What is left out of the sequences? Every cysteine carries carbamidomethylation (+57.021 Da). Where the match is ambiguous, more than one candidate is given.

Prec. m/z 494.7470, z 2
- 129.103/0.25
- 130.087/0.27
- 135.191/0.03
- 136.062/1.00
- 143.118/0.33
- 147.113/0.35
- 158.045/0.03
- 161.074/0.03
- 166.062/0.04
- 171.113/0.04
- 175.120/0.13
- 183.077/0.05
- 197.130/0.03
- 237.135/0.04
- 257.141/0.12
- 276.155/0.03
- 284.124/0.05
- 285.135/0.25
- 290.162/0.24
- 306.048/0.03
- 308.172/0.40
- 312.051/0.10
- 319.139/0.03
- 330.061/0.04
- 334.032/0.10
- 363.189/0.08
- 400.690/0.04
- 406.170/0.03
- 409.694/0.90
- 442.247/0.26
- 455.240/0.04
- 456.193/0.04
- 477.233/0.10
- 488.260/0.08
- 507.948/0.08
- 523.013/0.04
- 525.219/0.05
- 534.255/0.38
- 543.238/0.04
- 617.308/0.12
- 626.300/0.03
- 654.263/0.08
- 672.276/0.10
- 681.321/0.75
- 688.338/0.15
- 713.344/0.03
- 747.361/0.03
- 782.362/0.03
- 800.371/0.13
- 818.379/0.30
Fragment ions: 129.103 (y1-H2O) | 130.087 (y1-NH3) | 143.118 (a2) | 147.113 (y1) | 171.113 (b2) | 237.135 (internal-VH) | 257.141 (internal-HF-CO) | 276.155 (y2) | 285.135 (internal-HF) | 290.162 (b3-H2O) | 308.172 (b3) | 319.139 (internal-FGN) | 363.189 (y3) | 400.690 (y7-H2O(2+)) | 406.170 (internal-FGNS) | 409.694 (y7(2+)) | 455.240 (b4) | 477.233 (y4) | 534.255 (y5) | 626.300 (b6) | 681.321 (y6) | 713.344 (b7) | 800.371 (y7-H2O) | 818.379 (y7)
Hits:
1. AVHFGNSEK, high
Modified residues: none; Formula: C43H65N13O14; Theoretical neutral mass: 987.4774 Da; Precursor mass error: +2.1 ppm; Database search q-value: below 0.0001

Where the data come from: Biological source: Brucella abortus. Conditions of this sample: strain: 104-M; material: cells. The proteins were cleaved with trypsin. The peptides were measured on Q Exactive.